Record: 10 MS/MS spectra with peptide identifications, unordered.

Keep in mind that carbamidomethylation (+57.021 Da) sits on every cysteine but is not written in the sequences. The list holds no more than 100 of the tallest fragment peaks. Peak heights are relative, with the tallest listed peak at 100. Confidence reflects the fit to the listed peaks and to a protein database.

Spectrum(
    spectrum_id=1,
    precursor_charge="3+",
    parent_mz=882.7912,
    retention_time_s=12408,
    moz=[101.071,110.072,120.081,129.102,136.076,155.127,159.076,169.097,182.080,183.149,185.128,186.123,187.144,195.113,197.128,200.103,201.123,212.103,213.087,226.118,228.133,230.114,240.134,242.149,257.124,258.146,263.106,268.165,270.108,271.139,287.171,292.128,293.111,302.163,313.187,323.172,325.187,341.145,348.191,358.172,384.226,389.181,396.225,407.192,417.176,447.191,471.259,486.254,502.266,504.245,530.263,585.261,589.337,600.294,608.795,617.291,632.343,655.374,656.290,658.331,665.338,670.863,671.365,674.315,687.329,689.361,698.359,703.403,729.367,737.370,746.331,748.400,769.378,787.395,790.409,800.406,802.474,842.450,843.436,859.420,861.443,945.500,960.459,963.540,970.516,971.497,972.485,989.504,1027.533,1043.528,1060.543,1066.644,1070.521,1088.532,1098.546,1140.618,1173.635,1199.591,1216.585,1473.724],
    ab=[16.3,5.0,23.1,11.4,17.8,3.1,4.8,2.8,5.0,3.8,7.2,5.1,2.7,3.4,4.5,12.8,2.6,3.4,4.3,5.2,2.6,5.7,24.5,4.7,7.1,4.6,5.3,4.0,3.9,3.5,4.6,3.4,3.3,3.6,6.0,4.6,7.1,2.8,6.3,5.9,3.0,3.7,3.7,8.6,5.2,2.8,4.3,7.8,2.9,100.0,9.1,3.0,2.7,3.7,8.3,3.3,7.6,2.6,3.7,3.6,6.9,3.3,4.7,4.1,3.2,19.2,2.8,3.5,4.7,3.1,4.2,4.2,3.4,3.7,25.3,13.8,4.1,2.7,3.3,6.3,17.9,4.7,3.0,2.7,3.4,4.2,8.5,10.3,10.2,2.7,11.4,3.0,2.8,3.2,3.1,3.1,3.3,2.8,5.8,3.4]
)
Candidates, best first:
1. ASVPDGFLSELTQQLAQATGKPPQY - 0.99
Share of listed intensity explained: 70%
Cleavages seen: 14 of 24
Order not fixed by the main ion series: A1-S2, P4-F7, S9-Q14, P23-Q24
Matched peaks:
| m/z | ion |
|---|---|
| 504.245 | y4 |
| 790.409 | y7 |
| 240.134 | b3-H2O |
| 120.081 | F immonium |
| 689.361 | y6 |
| 861.443 | y8 |
| 136.076 | Y immonium |
| 101.071 | Q immonium |
| 200.103 | internal AQ |
| 1060.543 | y10 |
| 989.504 | y9 |
| 530.263 | internal PDGFL |
| 407.192 | y3 |
| 972.485 | y9-NH3 |
| 486.254 | y9-H2O^2+ |
| 632.343 | y5 |
| 185.128 | internal LA |
| 257.124 | internal QQ |
| 348.191 | internal FLS |
| 313.187 | internal QLA |
| 358.172 | internal TQQ |
| 230.114 | internal TQ |
| 417.176 | internal PDGF |
| 226.118 | internal PQ |
| 186.123 | internal GK |
| 182.080 | y1 |
| 159.076 | b2 |
| 242.149 | internal QL |
| 287.171 | internal TGK |
| 323.172 | internal PPQ |
| 258.146 | b3 |
| 197.128 | internal VP |
| 471.259 | internal LTQQ |
| 213.087 | internal PD |
| 971.497 | y9-H2O |
| 674.315 | b7 |
| 270.108 | internal PDG |
| 389.181 | y3-H2O |
| 787.395 | b8 |
| 271.139 | internal AQA |
| 1473.724 | b14 |
| 195.113 | internal PP |
| 292.128 | y2-H2O |
| 212.103 | internal TQ-H2O |
| 293.111 | y2-NH3 |
| 843.436 | y8-H2O |
| 1173.635 | y11 |
| 617.291 | internal PDGFLS |
| 1098.546 | b11-H2O |
| 384.226 | internal LAQA |
| 1199.591 | b12-H2O |
| 201.123 | internal LS |

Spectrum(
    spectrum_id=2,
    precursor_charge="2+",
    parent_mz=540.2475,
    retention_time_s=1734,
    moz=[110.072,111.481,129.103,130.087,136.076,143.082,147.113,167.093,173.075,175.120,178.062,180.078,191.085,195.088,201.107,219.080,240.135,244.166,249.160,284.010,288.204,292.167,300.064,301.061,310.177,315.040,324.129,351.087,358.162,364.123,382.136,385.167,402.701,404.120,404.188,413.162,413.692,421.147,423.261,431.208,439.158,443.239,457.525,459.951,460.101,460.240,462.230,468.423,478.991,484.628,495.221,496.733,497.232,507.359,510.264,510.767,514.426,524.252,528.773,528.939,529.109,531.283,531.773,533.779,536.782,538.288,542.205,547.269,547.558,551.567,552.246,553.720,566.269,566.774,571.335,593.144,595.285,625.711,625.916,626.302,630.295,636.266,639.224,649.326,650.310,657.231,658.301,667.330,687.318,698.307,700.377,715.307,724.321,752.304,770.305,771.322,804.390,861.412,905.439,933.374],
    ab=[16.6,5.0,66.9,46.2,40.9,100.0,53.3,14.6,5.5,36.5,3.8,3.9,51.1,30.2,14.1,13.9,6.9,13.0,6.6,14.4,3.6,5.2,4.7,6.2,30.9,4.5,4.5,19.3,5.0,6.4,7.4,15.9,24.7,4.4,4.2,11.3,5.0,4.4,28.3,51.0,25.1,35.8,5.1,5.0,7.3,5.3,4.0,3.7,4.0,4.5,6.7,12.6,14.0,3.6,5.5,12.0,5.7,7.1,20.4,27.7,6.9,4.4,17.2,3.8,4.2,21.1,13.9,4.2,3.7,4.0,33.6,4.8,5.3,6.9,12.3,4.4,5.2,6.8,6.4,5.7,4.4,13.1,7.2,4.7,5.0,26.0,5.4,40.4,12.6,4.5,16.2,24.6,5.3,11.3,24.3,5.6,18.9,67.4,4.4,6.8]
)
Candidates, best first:
1. SMGHEDLYK - 0.99
Share of listed intensity explained: 54%
Cleavages seen: 8 of 8
Order not fixed by the main ion series: none
Matched peaks:
| m/z | ion |
|---|---|
| 861.412 | y7 |
| 129.103 | y1-H2O |
| 147.113 | y1 |
| 191.085 | a2 |
| 431.208 | y7^2+ |
| 130.087 | y1-NH3 |
| 136.076 | Y immonium |
| 667.330 | y5 |
| 310.177 | y2 |
| 195.088 | internal GH |
| 423.261 | y3 |
| 657.231 | b6 |
| 439.158 | internal GHED |
| 402.701 | y6^2+ |
| 538.288 | y4 |
| 804.390 | y6 |
| 110.072 | H immonium |
| 385.167 | a4 |
| 167.093 | internal GH-CO |
| 497.232 | y8^2+ M+1 |
| 219.080 | b2 |
| 542.205 | b5 |
| 496.733 | y8^2+ |
| 752.304 | b7-H2O |
| 413.162 | b4 |
| 382.136 | internal HED |
| 639.224 | b6-H2O |
| 933.374 | b8 |
| 495.221 | internal HEDL |
| 364.123 | internal HED-H2O |
| 292.167 | y2-H2O |
| 650.310 | y5-NH3 |
| 358.162 | internal EDL |
| 649.326 | y5-H2O |
| 324.129 | internal GHE |

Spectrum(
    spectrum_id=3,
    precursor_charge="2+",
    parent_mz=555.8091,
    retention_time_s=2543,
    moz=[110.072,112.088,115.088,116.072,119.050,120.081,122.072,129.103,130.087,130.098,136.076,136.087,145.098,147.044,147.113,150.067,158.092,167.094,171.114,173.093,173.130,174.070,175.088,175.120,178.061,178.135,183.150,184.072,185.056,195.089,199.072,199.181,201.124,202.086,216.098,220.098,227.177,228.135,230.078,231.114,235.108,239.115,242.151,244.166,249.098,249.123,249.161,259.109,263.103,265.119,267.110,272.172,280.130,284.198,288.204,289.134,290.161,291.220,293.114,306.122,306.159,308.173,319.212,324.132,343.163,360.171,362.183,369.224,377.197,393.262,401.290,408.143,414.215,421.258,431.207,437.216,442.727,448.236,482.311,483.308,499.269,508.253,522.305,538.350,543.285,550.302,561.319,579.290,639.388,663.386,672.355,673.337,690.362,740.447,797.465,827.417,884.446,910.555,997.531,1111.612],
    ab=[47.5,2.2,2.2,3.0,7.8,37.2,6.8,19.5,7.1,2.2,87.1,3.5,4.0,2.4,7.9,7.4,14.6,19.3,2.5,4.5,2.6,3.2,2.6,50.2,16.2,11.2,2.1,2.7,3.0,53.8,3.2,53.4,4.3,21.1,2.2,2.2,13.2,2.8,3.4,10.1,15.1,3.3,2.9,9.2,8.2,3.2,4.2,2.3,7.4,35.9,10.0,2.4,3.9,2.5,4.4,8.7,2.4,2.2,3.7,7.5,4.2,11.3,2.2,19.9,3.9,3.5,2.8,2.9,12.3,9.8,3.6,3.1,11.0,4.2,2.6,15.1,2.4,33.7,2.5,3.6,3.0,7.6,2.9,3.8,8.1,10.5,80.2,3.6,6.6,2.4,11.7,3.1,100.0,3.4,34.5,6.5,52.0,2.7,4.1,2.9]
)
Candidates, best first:
1. ILGHELAAMR - 0.99
Share of listed intensity explained: 59%
Cleavages seen: 9 of 9
Order not fixed by the main ion series: none
Matched peaks:
| m/z | ion |
|---|---|
| 690.362 | y6 |
| 561.319 | y5 |
| 195.089 | internal GH |
| 199.181 | a2 |
| 884.446 | y8 |
| 175.120 | y1 |
| 110.072 | H immonium |
| 448.236 | y4 |
| 324.132 | internal GHE |
| 167.094 | internal GH-CO |
| 437.216 | internal LGHE |
| 158.092 | y1-NH3 |
| 227.177 | b2 |
| 377.197 | y3 |
| 672.355 | y6-H2O |
| 308.173 | internal LGH |
| 414.215 | y7^2+ |
| 550.302 | b5 |
| 267.110 | internal HE |
| 393.262 | a4 |
| 289.134 | y2-NH3 |
| 249.098 | internal HE-H2O |
| 306.122 | internal GHE-H2O |
| 827.417 | y7 |
| 421.258 | b4 |
| 306.159 | y2 |
| 997.531 | y9 |
| 360.171 | y3-NH3 |
| 239.115 | internal HE-CO |
| 673.337 | y6-NH3 |
| 499.269 | y9^2+ |
| 522.305 | a5 |
| 431.207 | y4-NH3 |
| 171.114 | internal LG |
| 284.198 | b3 |
| 442.727 | y8^2+ |
| 663.386 | b6 |
| 112.088 | R-NH3 immonium |

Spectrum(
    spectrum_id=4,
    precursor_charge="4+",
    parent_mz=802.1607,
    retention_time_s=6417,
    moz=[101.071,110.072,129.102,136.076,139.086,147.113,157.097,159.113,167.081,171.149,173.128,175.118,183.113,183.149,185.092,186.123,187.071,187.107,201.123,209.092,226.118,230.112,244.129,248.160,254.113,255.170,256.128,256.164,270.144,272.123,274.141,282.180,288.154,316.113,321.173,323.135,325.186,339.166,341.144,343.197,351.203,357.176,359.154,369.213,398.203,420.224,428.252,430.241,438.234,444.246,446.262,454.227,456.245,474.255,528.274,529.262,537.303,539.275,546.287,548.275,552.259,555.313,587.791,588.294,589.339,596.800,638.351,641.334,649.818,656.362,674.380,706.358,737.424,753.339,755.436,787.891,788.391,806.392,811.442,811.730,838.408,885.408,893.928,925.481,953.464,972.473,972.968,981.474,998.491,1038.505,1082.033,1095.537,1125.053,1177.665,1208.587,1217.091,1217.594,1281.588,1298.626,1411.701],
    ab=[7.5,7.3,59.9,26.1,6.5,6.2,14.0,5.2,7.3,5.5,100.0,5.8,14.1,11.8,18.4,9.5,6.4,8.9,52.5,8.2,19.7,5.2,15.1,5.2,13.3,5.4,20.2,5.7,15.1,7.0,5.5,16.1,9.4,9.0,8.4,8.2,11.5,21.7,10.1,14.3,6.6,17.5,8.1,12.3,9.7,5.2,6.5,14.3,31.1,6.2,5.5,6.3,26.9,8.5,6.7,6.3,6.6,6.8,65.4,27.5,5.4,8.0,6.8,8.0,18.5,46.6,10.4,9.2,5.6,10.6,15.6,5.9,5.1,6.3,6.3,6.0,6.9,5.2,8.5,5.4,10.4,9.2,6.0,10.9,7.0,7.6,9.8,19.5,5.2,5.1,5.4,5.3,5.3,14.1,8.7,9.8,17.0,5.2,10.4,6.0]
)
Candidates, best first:
1. SLSSVVTVPSSSLGTQTYICNVNHKPSNTK - 0.99
Share of listed intensity explained: 59%
Cleavages seen: 15 of 29
Order not fixed by the main ion series: S1-L2, S4-V5, V6-V8, P9-S10, S11-L13, G14-Q16, C20-V22, H24-K25, P26-N28
Matched peaks:
| m/z | ion |
|---|---|
| 173.128 | a2 |
| 546.287 | y5 |
| 129.102 | y1-H2O |
| 201.123 | b2 |
| 456.245 | b5-H2O |
| 136.076 | Y immonium |
| 256.128 | internal SSV-H2O |
| 981.474 | y17^2+ |
| 185.092 | internal PS |
| 357.176 | b4-H2O |
| 1217.594 | y22^2+ M+1 |
| 270.144 | b3-H2O |
| 183.113 | b2-H2O |
| 157.097 | internal PS-CO |
| 254.113 | internal PSS-H2O |
| 925.481 | y8 |
| 656.362 | b7-H2O |
| 1298.626 | y11 |
| 838.408 | y14^2+ |
| 972.968 | y17-NH3^2+ |
| 1217.091 | y22^2+ |
| 288.154 | b3 |
| 187.107 | internal SV |
| 1208.587 | y22-NH3^2+ |
| 811.442 | y7 |
| 474.255 | b5 |
| 359.154 | internal PSSS |
| 555.313 | b6-H2O |
| 972.473 | y17-H2O^2+ |
| 101.071 | Q immonium |
| 110.072 | H immonium |
| 167.081 | internal PS-H2O |
| 272.123 | internal PSS |
| 788.391 | y13^2+ M+1 |
| 528.274 | y5-H2O |
| 529.262 | y5-NH3 |
| 755.436 | b8-H2O |
| 147.113 | y1 |
| 1411.701 | y12 |
| 787.891 | y13^2+ |
| 893.928 | y15-NH3^2+ |
| 706.358 | y12^2+ |
| 649.818 | y11^2+ |
| 274.141 | internal SSV |
| 446.262 | a5 |
| 811.730 | y22^3+ |
| 1125.053 | y20^2+ |
| 159.113 | internal SV-CO |
| 230.112 | internal TQ |
| 1281.588 | y11-NH3 |
| 248.160 | y2 |

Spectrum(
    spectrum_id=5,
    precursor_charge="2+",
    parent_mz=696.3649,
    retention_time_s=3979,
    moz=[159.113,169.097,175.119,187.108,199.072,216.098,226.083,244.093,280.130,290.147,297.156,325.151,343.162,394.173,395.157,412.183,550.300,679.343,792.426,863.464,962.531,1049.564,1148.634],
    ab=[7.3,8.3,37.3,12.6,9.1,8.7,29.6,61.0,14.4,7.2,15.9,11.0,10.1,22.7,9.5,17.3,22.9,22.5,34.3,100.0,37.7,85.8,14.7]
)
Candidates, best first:
1. ENVSVALEFLDR - 0.99
Share of listed intensity explained: 88%
Cleavages seen: 9 of 11
Order not fixed by the main ion series: E1-N2, F9-L10
Matched peaks:
| m/z | ion |
|---|---|
| 863.464 | y7 |
| 1049.564 | y9 |
| 244.093 | b2 |
| 962.531 | y8 |
| 175.119 | y1 |
| 792.426 | y6 |
| 226.083 | b2-H2O |
| 550.300 | y4 |
| 679.343 | y5 |
| 412.183 | b4-H2O |
| 1148.634 | y10 |
| 187.108 | internal VS |
| 325.151 | b3-H2O |
| 343.162 | b3 |
| 216.098 | a2 |
| 169.097 | internal VS-H2O |
| 159.113 | internal VS-CO |
| 290.147 | y2 |

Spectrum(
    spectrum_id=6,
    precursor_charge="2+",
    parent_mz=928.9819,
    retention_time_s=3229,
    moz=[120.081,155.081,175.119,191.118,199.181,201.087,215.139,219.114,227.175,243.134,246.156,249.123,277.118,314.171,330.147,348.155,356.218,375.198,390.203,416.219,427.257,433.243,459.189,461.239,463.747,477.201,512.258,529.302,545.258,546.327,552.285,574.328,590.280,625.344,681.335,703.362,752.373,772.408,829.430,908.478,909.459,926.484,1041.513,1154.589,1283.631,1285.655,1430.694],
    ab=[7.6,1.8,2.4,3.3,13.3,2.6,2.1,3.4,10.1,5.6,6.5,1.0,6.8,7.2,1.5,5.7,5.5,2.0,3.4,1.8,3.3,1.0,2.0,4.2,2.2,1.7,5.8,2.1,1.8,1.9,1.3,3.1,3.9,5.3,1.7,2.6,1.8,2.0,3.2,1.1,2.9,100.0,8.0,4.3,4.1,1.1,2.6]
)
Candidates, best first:
1. ILEAFELDPGFIHEAR - 0.99
Share of listed intensity explained: 94%
Cleavages seen: 14 of 15
Order not fixed by the main ion series: none
Matched peaks:
| m/z | ion |
|---|---|
| 926.484 | y8 |
| 199.181 | a2 |
| 227.175 | b2 |
| 1041.513 | y9 |
| 120.081 | F immonium |
| 314.171 | internal LEA |
| 277.118 | internal FE |
| 246.156 | y2 |
| 512.258 | y4 |
| 348.155 | internal EAF |
| 243.134 | internal LE |
| 356.218 | b3 |
| 625.344 | y5 |
| 1154.589 | y10 |
| 461.239 | internal LEAF |
| 1283.631 | y11 |
| 390.203 | internal FEL |
| 219.114 | internal AF |
| 191.118 | internal AF-CO |
| 427.257 | b4 |
| 829.430 | y7 |
| 574.328 | b5 |
| 909.459 | y8-NH3 |
| 703.362 | b6 |
| 1430.694 | y12 |
| 201.087 | internal EA |
| 175.119 | y1 |
| 463.747 | y8^2+ |
| 215.139 | internal LE-CO |
| 772.408 | y6 |
| 375.198 | y3 |
| 546.327 | a5 |
| 155.081 | internal PG |
| 681.335 | internal PGFIHE |
| 477.201 | internal EAFE |
| 330.147 | internal EAF-H2O |
| 908.478 | y8-H2O |
| 249.123 | internal FE-CO |

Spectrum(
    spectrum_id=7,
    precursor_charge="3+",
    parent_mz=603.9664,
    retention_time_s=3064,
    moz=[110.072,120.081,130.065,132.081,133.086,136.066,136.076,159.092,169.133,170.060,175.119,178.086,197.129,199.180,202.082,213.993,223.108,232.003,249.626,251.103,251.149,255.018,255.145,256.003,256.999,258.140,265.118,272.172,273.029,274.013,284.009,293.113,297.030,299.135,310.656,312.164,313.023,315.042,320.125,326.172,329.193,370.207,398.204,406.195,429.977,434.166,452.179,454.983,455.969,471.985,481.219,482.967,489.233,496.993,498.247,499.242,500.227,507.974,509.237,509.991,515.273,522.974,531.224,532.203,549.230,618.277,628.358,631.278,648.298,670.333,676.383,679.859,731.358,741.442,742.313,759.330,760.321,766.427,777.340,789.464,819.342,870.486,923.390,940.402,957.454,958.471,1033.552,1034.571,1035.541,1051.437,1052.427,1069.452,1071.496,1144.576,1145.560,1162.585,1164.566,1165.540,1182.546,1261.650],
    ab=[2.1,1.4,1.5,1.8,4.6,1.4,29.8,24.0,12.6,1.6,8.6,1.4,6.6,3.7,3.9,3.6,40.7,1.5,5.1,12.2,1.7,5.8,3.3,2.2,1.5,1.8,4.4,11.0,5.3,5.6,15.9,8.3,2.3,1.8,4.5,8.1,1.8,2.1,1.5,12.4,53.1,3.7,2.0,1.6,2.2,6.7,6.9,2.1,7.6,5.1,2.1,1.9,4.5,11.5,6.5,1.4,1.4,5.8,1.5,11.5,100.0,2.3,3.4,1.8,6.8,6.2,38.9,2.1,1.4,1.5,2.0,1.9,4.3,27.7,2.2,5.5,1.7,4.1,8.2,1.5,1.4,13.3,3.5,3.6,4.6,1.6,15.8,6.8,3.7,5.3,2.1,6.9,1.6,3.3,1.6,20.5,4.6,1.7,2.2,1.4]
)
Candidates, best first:
1. SYSNPVEYELLWGPR - 0.99
Share of listed intensity explained: 76%
Cleavages seen: 12 of 14
Order not fixed by the main ion series: S1-Y2, S3-N4
Matched peaks:
| m/z | ion |
|---|---|
| 515.273 | y4 |
| 329.193 | y3 |
| 223.108 | a2 |
| 628.358 | y5 |
| 136.076 | Y immonium |
| 741.442 | y6 |
| 159.092 | W immonium |
| 1162.585 | y9 |
| 1033.552 | y8 |
| 870.486 | y7 |
| 169.133 | internal PV-CO |
| 326.172 | internal PVE |
| 251.103 | b2 |
| 272.172 | y2 |
| 175.119 | y1 |
| 293.113 | internal EY |
| 777.340 | b7 |
| 312.164 | y3-NH3 |
| 452.179 | b4 |
| 1069.452 | b9 |
| 549.230 | b5 |
| 434.166 | b4-H2O |
| 197.129 | internal PV |
| 498.247 | y4-NH3 |
| 618.277 | internal PVEYE |
| 759.330 | b7-H2O |
| 1051.437 | b9-H2O |
| 249.626 | y4-NH3^2+ |
| 489.233 | internal PVEY |
| 265.118 | internal EY-CO |
| 731.358 | internal PVEYEL |
| 202.082 | internal SN |
| 940.402 | b8 |
| 531.224 | b5-H2O |
| 1144.576 | y9-H2O |
| 255.145 | y2-NH3 |
| 631.278 | b6-NH3 |
| 1052.427 | b9-NH3 |
| 398.204 | internal SNPV |
| 679.859 | y11^2+ |
| 258.140 | y4^2+ |
| 532.203 | b5-NH3 |
| 299.135 | internal SNP |
| 760.321 | b7-NH3 |
| 1145.560 | y9-NH3 |
| 406.195 | internal YEL |
| 320.125 | b3-H2O |
| 1261.650 | y10 |
| 648.298 | b6 |

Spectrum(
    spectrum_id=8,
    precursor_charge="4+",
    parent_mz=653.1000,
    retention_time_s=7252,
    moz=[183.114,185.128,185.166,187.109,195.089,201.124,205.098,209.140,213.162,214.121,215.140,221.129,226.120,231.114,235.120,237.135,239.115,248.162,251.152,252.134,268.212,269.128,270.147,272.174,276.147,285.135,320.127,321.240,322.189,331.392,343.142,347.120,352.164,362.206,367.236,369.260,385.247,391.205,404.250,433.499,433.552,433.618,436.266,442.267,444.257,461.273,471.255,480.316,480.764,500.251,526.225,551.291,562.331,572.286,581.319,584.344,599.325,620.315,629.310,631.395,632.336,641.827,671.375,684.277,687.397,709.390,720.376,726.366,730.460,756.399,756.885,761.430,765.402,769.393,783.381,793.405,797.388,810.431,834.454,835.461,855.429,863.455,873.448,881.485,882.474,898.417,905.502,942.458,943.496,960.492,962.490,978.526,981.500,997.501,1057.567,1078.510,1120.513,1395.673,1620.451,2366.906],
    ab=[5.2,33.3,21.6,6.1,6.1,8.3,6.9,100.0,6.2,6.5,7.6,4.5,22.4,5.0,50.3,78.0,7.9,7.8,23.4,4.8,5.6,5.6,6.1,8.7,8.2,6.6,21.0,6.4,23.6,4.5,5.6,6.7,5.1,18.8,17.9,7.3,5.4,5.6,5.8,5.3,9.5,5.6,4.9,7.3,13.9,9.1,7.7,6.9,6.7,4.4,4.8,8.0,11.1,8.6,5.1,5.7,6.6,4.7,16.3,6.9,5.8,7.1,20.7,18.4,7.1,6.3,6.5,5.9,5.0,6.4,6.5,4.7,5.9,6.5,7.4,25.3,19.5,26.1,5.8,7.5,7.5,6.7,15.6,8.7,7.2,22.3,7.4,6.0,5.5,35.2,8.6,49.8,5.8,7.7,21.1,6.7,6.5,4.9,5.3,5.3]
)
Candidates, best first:
1. HVTAYGPGLTHGVVNKPATFTVNTK - 0.99
Share of listed intensity explained: 36%
Cleavages seen: 14 of 24
Order not fixed by the main ion series: H1-V2, T3-Y5, L9-T10, H11-K16, T24-K25
Matched peaks:
| m/z | ion |
|---|---|
| 209.140 | a2 |
| 237.135 | b2 |
| 978.526 | y9 |
| 810.431 | y7 |
| 793.405 | y7-NH3 |
| 362.206 | y3 |
| 629.310 | b6 |
| 562.331 | y5 |
| 461.273 | y4 |
| 881.485 | y8 |
| 572.286 | b5 |
| 248.162 | y2 |
| 997.501 | b10 |
| 783.381 | b8 |
| 905.502 | y17-NH3^2+ |
| 480.764 | y9-H2O^2+ |
| 863.455 | y8-H2O |
| 709.390 | y6 |
| 270.147 | internal PAT |
| 726.366 | b7 |
| 391.205 | b4-H2O |
| 252.134 | internal PAT-H2O |

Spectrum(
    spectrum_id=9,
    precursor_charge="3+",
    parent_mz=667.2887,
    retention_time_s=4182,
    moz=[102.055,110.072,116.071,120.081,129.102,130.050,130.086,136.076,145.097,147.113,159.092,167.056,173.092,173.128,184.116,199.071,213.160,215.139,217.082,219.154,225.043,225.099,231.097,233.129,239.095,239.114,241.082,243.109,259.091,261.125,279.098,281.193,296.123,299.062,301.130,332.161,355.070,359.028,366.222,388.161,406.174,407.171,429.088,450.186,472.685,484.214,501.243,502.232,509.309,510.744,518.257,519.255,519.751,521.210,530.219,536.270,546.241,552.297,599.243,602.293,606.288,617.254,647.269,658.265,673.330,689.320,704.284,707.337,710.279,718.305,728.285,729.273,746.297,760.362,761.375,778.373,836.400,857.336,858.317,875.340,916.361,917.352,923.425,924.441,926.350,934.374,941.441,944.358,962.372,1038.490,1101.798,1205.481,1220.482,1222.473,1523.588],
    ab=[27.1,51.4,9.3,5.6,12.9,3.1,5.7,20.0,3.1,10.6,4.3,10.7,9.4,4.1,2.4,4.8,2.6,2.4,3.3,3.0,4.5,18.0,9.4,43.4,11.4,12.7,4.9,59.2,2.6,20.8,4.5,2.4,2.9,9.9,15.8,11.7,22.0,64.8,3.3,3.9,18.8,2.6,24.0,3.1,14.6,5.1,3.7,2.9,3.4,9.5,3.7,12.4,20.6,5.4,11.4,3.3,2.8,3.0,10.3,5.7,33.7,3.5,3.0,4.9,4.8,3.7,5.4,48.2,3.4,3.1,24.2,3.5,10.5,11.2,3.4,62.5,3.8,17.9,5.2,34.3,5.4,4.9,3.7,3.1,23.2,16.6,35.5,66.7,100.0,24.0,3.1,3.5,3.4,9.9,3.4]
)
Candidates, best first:
1. EESRDEESPYATSLYHS - 0.99
Share of listed intensity explained: 73%
Cleavages seen: 13 of 16
Order not fixed by the main ion series: S3-R4, H16-S17
Matched peaks:
| m/z | ion |
|---|---|
| 962.372 | b8 |
| 944.358 | b8-H2O |
| 778.373 | y7 |
| 243.109 | y2 |
| 110.072 | H immonium |
| 707.337 | y6 |
| 233.129 | internal PY-CO |
| 941.441 | y8 |
| 875.340 | b7 |
| 606.288 | y5 |
| 102.055 | a1 |
| 728.285 | b6-H2O |
| 1038.490 | y9 |
| 261.125 | internal PY |
| 519.751 | y9^2+ |
| 136.076 | Y immonium |
| 406.174 | y3 |
| 225.099 | y2-H2O |
| 857.336 | b7-H2O |
| 934.374 | a8 |
| 301.130 | internal YH |
| 472.685 | b8-H2O^2+ |
| 519.255 | y4 |
| 332.161 | internal PYA |
| 530.219 | b9^2+ |
| 760.362 | y7-H2O |
| 746.297 | b6 |
| 599.243 | b5-H2O |
| 1222.473 | b10 |
| 510.744 | y9-H2O^2+ |
| 231.097 | a2 |
| 173.092 | internal AT |
| 521.210 | b9-H2O^2+ |
| 858.317 | b7-NH3 |
| 484.214 | b4-H2O |
| 241.082 | b2-H2O |
| 199.071 | internal ES-H2O |
| 388.161 | y3-H2O |
| 923.425 | y8-H2O |
| 689.320 | y6-H2O |
| 501.243 | y4-H2O |
| 729.273 | b6-NH3 |
| 617.254 | b5 |
| 217.082 | internal ES |
| 718.305 | a6 |
| 145.097 | internal AT-CO |
| 647.269 | b11^2+ |
| 502.232 | b4 |
| 259.091 | b2 |

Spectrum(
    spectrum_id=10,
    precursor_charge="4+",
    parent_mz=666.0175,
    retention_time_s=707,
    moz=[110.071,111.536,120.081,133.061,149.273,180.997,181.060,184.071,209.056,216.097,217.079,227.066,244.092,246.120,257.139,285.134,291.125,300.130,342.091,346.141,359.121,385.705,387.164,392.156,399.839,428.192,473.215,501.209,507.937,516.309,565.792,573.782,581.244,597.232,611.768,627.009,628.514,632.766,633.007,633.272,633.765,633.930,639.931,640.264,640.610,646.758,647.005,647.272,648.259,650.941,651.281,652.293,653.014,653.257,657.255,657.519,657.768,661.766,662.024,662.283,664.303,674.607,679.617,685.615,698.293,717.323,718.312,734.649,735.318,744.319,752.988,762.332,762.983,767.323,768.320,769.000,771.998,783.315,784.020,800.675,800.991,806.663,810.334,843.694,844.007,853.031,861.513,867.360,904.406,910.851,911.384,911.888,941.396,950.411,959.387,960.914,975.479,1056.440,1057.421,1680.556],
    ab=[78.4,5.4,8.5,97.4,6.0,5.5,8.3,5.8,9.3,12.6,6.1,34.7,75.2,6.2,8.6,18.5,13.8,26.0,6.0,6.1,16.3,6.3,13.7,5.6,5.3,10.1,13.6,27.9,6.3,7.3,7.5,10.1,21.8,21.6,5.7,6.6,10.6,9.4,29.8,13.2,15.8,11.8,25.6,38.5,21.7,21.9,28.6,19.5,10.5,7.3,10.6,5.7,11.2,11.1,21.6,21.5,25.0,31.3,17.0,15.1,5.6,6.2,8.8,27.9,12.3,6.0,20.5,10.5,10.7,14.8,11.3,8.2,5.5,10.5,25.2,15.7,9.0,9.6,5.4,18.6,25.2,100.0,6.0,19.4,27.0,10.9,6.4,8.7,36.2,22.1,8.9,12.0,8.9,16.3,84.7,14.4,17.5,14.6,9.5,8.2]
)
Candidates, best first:
1. DQDTFHPSGGSHTTHGSESDGHSHGS - 0.99
Share of listed intensity explained: 46%
Cleavages seen: 14 of 25
Order not fixed by the main ion series: D1-Q2, S11-H12, H15-E18, S19-D20, G21-H22, H24-S26
Matched peaks:
| m/z | ion |
|---|---|
| 806.663 | y24^3+ |
| 959.387 | y20^2+ |
| 110.071 | H immonium |
| 244.092 | b2 |
| 640.264 | y20^3+ M+1 |
| 227.066 | b2-NH3 |
| 661.766 | precursor-NH3^4+ |
| 501.209 | internal DTFH |
| 685.615 | y21^3+ |
| 300.130 | y3 |
| 639.931 | y20^3+ |
| 768.320 | y23^3+ |
| 910.851 | y19^2+ |
| 581.244 | y6 |
| 597.232 | y12^2+ |
| 285.134 | internal FH |
| 359.121 | b3 |
| 633.765 | b12^2+ |
| 291.125 | y6^2+ |
| 387.164 | y4 |
| 216.097 | a2 |
| 698.293 | y14^2+ |
| 734.649 | y22^3+ |
| 783.315 | y8 |
| 867.360 | y18^2+ |
| 257.139 | internal FH-CO |
| 120.081 | F immonium |
| 342.091 | b3-NH3 |
| 810.334 | y16^2+ |
| 392.156 | y8^2+ |

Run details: The sample under study is from Homo sapiens. Peptides were fragmented with HCD.